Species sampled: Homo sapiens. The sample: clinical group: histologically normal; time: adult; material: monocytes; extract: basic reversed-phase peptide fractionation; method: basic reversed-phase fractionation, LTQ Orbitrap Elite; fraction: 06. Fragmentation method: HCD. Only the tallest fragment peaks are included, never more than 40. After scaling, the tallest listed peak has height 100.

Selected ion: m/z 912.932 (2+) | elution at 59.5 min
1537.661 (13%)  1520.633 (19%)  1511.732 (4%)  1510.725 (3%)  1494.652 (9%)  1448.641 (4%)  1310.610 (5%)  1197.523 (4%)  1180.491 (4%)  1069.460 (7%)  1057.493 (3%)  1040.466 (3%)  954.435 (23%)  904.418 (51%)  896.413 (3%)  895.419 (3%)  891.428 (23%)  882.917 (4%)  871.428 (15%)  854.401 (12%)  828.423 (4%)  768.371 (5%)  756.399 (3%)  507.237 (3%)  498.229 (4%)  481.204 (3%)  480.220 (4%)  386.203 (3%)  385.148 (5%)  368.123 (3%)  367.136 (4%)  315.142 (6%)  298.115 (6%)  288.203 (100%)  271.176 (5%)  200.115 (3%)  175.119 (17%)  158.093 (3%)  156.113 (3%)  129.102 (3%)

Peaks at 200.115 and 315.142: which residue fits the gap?
It works out to 115.027, which fits aspartate (D) (residue mass 115.027).

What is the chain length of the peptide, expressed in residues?
The peptide is 15 residues long.

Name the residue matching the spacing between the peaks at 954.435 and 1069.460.
Difference 115.025, in line with aspartate (D) (residue mass 115.027).

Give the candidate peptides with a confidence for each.
(carb)-RDSLLQDGEFSMDLR 0.99

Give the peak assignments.
158.093 [y1-NH3], 175.119 [y1], 200.115 [b1], 271.176 [y2-NH3], 288.203 [y2], 298.115 [b2-NH3], 315.142 [b2], 385.148 [b3-NH3], 386.203 [y3-NH3], 498.229 [b4-NH3], 756.399 [b6], 768.371 [y6], 854.401 [b7-NH3], 871.428 [b7], 904.418 [p-NH3(2+)], 954.435 [y8], 1040.466 [b9-NH3], 1057.493 [b9], 1069.460 [y9], 1180.491 [y10-NH3], 1197.523 [y10], 1310.610 [y11], 1510.725 [y13], 1511.732 [y13 iso1], 1520.633 [b13-NH3], 1537.661 [b13]

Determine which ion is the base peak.
The identity of the m/z 288.203 peak is y2: the last 2 residues (LR), charge 1+.